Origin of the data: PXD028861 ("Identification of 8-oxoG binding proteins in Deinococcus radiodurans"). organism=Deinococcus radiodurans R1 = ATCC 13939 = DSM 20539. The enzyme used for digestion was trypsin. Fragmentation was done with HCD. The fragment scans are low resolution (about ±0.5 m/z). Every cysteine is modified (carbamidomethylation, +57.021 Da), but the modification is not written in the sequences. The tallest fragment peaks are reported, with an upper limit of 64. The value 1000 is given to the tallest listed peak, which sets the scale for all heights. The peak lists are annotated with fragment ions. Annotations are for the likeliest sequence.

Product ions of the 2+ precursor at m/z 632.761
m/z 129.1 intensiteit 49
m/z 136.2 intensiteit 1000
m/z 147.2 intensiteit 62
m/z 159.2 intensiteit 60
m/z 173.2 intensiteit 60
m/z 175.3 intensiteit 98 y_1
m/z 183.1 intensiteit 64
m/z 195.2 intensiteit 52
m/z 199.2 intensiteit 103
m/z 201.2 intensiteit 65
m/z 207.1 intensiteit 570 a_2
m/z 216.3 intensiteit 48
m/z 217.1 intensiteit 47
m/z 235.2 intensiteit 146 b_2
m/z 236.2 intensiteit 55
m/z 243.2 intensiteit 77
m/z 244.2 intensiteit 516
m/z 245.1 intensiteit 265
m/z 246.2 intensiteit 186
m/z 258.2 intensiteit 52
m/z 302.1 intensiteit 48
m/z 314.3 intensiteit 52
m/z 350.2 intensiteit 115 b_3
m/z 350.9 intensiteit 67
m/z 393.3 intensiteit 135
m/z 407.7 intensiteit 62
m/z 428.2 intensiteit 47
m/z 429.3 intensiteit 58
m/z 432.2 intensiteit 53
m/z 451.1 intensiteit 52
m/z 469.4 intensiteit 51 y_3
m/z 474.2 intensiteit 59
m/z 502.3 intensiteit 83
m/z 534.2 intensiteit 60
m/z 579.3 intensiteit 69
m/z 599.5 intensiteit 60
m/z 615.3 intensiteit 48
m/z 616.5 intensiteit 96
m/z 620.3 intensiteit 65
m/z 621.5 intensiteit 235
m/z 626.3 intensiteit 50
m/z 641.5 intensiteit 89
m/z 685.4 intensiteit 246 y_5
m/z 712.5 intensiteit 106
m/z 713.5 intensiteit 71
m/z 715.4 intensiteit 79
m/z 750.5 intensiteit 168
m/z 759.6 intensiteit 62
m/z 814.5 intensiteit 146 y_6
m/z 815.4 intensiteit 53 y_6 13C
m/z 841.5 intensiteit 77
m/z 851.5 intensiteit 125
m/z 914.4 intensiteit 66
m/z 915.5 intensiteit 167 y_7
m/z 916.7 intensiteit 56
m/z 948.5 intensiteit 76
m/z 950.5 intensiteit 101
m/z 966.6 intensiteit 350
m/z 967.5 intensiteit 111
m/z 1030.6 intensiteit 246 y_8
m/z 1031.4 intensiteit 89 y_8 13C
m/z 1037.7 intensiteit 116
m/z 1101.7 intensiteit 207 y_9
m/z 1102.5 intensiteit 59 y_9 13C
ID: YADTESEFM(+15.99)R (confident)
Modifications: oxidation on M9; Theoretical neutral mass: 1263.5078 Da; Backbone bonds with an ion: 7 of 9; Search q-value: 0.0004; Precursor neutral mass: 1263.507 Da